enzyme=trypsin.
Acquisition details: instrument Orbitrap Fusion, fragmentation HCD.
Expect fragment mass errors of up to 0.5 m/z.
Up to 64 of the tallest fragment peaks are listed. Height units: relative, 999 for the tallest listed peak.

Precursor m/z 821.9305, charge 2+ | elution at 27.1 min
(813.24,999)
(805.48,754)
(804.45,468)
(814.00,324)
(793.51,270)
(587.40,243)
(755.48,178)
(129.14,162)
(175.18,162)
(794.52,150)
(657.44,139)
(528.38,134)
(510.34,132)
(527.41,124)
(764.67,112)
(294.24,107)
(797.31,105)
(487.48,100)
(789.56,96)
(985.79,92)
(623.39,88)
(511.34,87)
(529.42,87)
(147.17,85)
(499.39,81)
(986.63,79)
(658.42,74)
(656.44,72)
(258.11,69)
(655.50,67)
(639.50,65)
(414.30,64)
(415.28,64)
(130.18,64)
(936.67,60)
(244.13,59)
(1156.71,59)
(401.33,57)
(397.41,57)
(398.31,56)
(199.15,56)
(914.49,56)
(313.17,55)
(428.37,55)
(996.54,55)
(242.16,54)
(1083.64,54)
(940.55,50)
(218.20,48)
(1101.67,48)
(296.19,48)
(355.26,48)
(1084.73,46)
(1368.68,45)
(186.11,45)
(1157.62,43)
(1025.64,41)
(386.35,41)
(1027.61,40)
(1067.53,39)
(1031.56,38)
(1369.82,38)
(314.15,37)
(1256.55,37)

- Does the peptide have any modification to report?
  Modifications to report: none.

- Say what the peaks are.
  y1 175.18
y4 487.48
y9 1101.67
b2 242.16
b4 386.35
b6 657.44
b8 914.49
b9 1027.61
b10 1156.71
y9-H2O 1083.64
b6-H2O 639.50
precursor-H2O++ 813.24
b6 iso1 658.42
b10 iso1 1157.62

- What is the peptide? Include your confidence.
  - QLSGRDQELEQALR (99%)

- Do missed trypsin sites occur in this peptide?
  1 altogether: after R5.